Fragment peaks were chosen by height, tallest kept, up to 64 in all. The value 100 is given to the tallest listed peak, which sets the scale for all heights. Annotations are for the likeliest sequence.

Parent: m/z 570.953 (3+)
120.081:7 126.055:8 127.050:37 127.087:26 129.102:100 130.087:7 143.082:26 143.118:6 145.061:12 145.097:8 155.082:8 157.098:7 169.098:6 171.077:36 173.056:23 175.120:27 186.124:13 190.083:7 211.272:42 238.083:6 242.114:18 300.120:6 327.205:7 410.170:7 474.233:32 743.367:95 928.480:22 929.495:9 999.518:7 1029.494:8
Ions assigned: y1 (175.120), y4 (474.233), y7 (743.367), y9 (928.480), y10 (999.518), b2 (173.056), a2 (145.061), int. GPS (242.114), int. P[+15.9949]GE (300.120)
Putative IDs:
* GDQGPSGLAGKP[+15.9949]GVP[+15.9949]GER	40%
Observed mass: 1709.837 Da

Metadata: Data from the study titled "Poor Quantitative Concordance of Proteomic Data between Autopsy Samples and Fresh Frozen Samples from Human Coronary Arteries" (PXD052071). Organism(s): Homo sapiens. Conditions of this sample: material: left anterior descending coronary artery, proximal segment. The proteins had been digested by trypsin. Instrument: Q Exactive HF; fragmentation: HCD.